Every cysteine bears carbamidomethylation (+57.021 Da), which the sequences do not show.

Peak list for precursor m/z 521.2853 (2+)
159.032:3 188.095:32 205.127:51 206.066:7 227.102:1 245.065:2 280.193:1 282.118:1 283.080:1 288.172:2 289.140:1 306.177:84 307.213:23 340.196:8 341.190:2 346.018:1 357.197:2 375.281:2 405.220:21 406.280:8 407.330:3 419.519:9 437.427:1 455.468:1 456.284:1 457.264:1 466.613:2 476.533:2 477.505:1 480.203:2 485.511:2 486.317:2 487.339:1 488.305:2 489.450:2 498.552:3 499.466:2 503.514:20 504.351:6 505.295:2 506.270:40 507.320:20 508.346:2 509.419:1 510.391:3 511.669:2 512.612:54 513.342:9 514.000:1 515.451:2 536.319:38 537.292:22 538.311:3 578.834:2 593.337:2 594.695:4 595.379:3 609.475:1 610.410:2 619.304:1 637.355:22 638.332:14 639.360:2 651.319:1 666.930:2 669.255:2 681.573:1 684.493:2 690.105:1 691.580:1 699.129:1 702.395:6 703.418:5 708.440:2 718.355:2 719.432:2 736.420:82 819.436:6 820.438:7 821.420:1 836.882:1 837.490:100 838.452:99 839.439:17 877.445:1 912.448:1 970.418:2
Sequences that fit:
1. LPEPVTVTW: 0.95
Modified residues: none | Calculated mass: 1040.5542 Da | Error: +1.7 ppm | Backbone bonds with an ion: 4 of 8 | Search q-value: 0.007 | Neutral mass: 1040.556 Da | Order not shown by the fragments: L1-E3, P4-V5, V7-T8
Matched peaks: {"340.196": "b3", "405.220": "y3", "506.270": "y4", "536.319": "b5", "637.355": "b6", "702.395": "y6", "837.490": "b8"}

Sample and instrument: The sample derives from Homo sapiens. Cleaved with chymotrypsin. Fragmentation method: CID.